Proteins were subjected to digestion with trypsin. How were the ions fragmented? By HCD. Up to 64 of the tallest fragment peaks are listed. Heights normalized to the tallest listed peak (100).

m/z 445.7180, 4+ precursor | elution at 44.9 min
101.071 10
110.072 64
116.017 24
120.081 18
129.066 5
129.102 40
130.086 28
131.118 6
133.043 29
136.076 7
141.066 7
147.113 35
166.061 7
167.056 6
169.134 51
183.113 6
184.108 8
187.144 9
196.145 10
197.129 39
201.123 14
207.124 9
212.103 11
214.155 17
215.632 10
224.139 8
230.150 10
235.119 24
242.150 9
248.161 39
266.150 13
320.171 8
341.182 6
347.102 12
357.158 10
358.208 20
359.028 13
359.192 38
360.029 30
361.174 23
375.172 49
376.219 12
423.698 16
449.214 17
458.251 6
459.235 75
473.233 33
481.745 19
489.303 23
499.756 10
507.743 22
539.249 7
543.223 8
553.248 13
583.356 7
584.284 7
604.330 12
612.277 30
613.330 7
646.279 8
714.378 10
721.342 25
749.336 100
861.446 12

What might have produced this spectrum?
RYEYHPVC(cam)ADLQTK
Conf.: very strong, 99%

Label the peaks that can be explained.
{"y1": 147.113, "y2": 248.161, "y3": 376.219, "y4": 489.303, "y5": 604.330, "b2": 320.171, "b3": 449.214, "b4": 612.277, "b5": 749.336, "b5++": 375.172, "b6++": 423.698, "b7++": 473.233, "b8++": 553.248, "b10++": 646.279, "y1-H2O": 129.102, "y1-NH3": 130.086, "y2-H2O": 230.150, "y3-H2O": 358.208, "y3-NH3": 359.192, "a4": 584.284, "a5": 721.342, "PV-CO internal": 169.134, "PV internal": 197.129, "HP-CO internal": 207.124, "LQ-CO internal": 214.155, "HP internal": 235.119, "LQ internal": 242.150, "C(cam)AD internal": 347.102, "PVC(cam) internal": 357.158, "PVC(cam)AD internal": 543.223, "immonium Q": 101.071, "immonium H": 110.072, "immonium C(cam)": 133.043, "immonium Y": 136.076}

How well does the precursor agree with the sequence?
theoretical_mz=445.7175; error=+1.1 ppm.

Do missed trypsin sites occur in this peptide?
Yes, 1; the enzyme did not cut after R1.

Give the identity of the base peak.
The peak at m/z 749.336 belongs to b5, i.e. the first 5 residues (RYEYH), charge 1+.